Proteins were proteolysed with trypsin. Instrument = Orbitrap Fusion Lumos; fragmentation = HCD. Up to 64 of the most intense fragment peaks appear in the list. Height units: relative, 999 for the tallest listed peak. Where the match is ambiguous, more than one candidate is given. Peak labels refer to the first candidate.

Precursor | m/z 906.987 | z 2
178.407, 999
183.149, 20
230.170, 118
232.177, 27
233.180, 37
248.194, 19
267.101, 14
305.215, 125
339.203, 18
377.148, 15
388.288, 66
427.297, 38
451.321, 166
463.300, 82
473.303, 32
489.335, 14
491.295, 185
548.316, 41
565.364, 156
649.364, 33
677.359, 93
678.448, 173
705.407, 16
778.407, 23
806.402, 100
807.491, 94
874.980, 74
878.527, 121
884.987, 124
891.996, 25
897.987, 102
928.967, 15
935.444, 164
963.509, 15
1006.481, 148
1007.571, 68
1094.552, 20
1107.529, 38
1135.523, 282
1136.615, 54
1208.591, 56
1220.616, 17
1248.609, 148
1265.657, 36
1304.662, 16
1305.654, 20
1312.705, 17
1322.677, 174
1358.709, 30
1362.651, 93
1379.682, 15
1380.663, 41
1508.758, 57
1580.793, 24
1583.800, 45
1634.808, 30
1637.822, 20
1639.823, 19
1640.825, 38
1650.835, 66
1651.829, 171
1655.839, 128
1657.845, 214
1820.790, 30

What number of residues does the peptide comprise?
Residue count: 10.

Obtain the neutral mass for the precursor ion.
The expression (m/z − 1.00728) × 2 evaluates to 1811.959 Da.

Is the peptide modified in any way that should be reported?
Yes. What should be reported: a TMTpro tag on the N-terminus and a TMTpro tag on K10.

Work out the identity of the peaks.
  451.321 y1+ +K(tmtpro)
  565.364 y2+ +N
  678.448 y3+ +L
  807.491 y4+ +E
  878.527 y5+ +A
  1007.571 y6+ +E
  1136.615 y7+ +E
  1265.657 y8+ +E
  1322.677 y9+ +G
  491.295 b1+ +(tmtpro)-W
  548.316 b2+ +G
  677.359 b3+ +E
  806.402 b4+ +E
  935.444 b5+ +E
  1006.481 b6+ +A
  1135.523 b7+ +E
  1248.609 b8+ +L
  1362.651 b9+ +N
  1304.662 y9-H2O+
  1305.654 y9-NH3+
  463.300 a1+
  649.364 a3+
  778.407 a4+
  1107.529 a7+
  1220.616 a8+
  897.987 precursor-H2O++
  305.215 tag ion

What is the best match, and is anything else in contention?
(tmtpro)-WGEEEAELNK(tmtpro)
Est. probability: 99%

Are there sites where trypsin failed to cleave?
It has none.

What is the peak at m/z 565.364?
The signal at m/z 565.364 corresponds to y2+, namely the last 2 residues (NK), charge 1+.